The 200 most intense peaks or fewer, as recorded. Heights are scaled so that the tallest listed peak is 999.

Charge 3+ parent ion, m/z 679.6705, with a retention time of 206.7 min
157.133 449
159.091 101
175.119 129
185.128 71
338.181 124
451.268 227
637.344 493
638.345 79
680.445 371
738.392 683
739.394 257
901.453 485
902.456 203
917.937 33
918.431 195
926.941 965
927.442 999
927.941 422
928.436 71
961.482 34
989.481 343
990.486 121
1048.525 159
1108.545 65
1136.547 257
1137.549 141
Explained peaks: y15²⁺ 13C (927.442), y15²⁺ (926.941), y5 (738.392), y4 (637.344), y6 (901.453), a2 (157.133), y15²⁺ 13C2 (927.941), b10 (989.481), y5 13C (739.394), b11 (1136.547), y3 (451.268), y6 13C (902.456), b9 (918.431), y7 (1048.525), b11 13C (1137.549), y1 (175.119), y2 (338.181), b10 13C (990.486), immonium W (159.091), y4 13C (638.345), y15²⁺ 13C3 (928.436), b2 (185.128), a11 (1108.545), a10 (961.482), y15-H2O²⁺ (917.937)
Possible peptides:
#1 ALGNFRGDSAFYTWLYR 99%
Mods: none | Chemical formula: C96H133N25O25 | Calculated mass: 2035.9904 Da | Error: -0.4 ppm | Matched intensity: 95% | Bond coverage: 9 of 16 | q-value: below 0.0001 | Protein match: RNA polymerase sigma factor (rpoE, Q88MZ1) | Position in protein: 61-77 | Stretches of unproven order: A1-L2, G3-S9

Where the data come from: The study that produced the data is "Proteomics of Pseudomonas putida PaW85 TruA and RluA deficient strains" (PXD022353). The analysed material came from Pseudomonas putida KT2440. Experimental condition: strain: PaW85 (KT2440 isogenic); material: whole cells; genotype: wild type; medium: M9 glucose + casamino acids; time: mid-log phase. Digested with trypsin. Acquisition instrument: LTQ Orbitrap XL.